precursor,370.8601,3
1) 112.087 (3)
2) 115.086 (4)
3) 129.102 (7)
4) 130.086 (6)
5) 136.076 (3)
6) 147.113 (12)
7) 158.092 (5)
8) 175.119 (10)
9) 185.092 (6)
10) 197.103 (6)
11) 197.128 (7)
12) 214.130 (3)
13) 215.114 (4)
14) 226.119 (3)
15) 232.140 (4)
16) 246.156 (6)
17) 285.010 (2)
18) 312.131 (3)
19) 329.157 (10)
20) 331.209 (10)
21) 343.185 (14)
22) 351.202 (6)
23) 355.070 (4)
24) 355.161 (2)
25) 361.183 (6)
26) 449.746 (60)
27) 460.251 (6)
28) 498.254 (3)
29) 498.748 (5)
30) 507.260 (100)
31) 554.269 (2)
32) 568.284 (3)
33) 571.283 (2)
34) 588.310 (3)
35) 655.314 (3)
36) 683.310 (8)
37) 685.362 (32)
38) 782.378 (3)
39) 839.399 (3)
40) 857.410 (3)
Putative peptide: PDGRPQEVGR
Confidence: confident
Mods: none
Elemental formula: C45H75N17O16
Calculated monoisotopic mass: 1109.5578 Da
Precursor mass error: +0.6 ppm
Share of listed intensity explained: 75%
Bonds covered: 8 of 9
Source protein: Integrin alpha-5 (ITGA5, P08648)
Protein positions: 355-364
Residues whose order the peaks leave open: G3-R4
Peak labels: 507.260 y9 2+ | 449.746 y8 2+ | 685.362 y6 | 343.185 y6 2+ | 175.119 y1 | 331.209 y3 | 329.157 int. DGR | 185.092 a2 | 460.251 y4 | 498.748 y9-NH3 2+ | 158.092 y1-NH3 | 232.140 y2 | 215.114 y2-NH3 | 214.130 y2-H2O | 588.310 y5 | 498.254 y9-H2O 2+ | 226.119 int. PQ | 112.087 imm. R-NH3 | 571.283 y5-NH3 | 355.161 int. PQE

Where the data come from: Biological source: Homo sapiens. Recorded for this sample: clinical group: histologically normal; time: adult; material: urinary bladder; extract: basic reversed-phase peptide fractionation; method: basic reversed-phase fractionation, LTQ Orbitrap Elite; fraction: 10. Method used for fragmentation: HCD.